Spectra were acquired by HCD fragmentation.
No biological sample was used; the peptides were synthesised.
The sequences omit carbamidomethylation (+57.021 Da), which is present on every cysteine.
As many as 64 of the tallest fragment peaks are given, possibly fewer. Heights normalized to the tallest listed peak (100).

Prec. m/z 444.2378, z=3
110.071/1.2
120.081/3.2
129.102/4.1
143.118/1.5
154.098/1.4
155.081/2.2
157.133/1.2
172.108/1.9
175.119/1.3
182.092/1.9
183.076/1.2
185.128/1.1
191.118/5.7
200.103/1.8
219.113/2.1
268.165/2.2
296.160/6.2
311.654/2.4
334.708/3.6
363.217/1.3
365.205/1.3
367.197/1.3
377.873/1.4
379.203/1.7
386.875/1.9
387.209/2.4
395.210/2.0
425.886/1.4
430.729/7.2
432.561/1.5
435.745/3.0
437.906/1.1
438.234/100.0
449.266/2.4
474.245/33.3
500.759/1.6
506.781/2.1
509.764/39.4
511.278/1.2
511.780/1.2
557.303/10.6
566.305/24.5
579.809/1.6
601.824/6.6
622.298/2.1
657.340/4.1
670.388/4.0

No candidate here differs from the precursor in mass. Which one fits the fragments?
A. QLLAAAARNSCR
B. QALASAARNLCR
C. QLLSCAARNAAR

QALASAARNLCR, option B.

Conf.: high
Marked peaks:
y1	175.119
y6^2	395.210
y7^2	430.729
y8^2	474.245
y9^2	509.764
y10^2	566.305
y10^3	377.873
y11^2	601.824
b2	200.103
y9-H2O^2	500.759
y10-H2O^2	557.303
b2-H2O	182.092
b2-NH3	183.076
b3-NH3	296.160
b4-NH3	367.197
a2	172.108
parent-H2O^3	438.234
int(AL-CO)	157.133
int(AL)	185.128